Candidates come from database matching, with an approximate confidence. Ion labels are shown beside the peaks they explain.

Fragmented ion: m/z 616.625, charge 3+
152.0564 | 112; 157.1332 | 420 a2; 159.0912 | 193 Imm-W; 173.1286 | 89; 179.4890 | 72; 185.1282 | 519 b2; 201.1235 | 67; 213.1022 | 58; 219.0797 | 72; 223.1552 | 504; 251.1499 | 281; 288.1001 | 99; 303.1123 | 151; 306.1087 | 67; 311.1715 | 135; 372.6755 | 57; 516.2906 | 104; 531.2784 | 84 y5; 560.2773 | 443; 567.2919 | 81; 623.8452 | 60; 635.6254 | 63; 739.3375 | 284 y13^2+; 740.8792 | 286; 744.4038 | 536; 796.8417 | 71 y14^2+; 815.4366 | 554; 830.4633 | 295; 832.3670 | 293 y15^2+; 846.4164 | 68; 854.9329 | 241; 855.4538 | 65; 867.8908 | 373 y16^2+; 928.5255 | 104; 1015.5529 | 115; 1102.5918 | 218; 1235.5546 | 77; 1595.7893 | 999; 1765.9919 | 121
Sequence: IAADGWTEMDRAPGTEK (prob. 90%)
Modified residues: none
Share of listed intensity explained: 27%
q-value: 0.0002
Source protein: Myb-binding protein 1A-like protein (CELE_R02F2.7, Q21649)
Residues the ladder does not order: G5-A12, P13-K17

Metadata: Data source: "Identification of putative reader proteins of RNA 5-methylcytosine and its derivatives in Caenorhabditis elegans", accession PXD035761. Species: Caenorhabditis elegans. Recorded for this sample: material: whole worm lysate, RNA bait pulldown; time: gravid adult; medium: NGM plates with E. coli HB101. Digestion enzyme: trypsin. Which instrument? Q Exactive. Processing: isotope clusters collapsed and converted to charge 1; other peaks left as measured.